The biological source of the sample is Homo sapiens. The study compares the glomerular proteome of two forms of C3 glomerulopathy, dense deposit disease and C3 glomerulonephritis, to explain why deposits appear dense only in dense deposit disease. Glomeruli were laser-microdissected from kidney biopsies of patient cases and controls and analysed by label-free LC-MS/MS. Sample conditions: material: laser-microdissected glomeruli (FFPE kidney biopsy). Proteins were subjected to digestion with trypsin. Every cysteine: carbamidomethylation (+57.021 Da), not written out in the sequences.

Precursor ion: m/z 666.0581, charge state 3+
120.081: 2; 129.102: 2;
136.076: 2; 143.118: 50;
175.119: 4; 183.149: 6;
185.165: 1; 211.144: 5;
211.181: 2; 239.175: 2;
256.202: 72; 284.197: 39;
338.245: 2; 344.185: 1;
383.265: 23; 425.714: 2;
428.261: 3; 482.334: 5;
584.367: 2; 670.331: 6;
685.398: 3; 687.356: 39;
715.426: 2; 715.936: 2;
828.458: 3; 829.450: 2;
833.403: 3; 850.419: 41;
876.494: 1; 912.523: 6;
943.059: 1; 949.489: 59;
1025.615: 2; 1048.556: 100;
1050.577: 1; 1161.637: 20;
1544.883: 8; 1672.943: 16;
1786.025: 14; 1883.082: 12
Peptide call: LPLQDVYK(+14.02)IGGIGTVPVGR [0.90]
Formula: C92H154N24O25; Mass error: +0.4 ppm; Intensity explained: 16%; Cleavages seen: 11 of 18
Explained peaks: 136.08 is Y immonium; 175.12 is y1; 183.15 is a2; 211.14 is b2; 428.26 is y4; 584.37 is y12²⁺; 685.40 is y7; 715.43 is y14²⁺; 828.46 is y16-NH3²⁺; 829.45 is b7; 912.52 is y10; 1025.62 is y11; 1544.88 is y15; 1672.94 is y16; 1786.03 is y17; 1883.08 is y18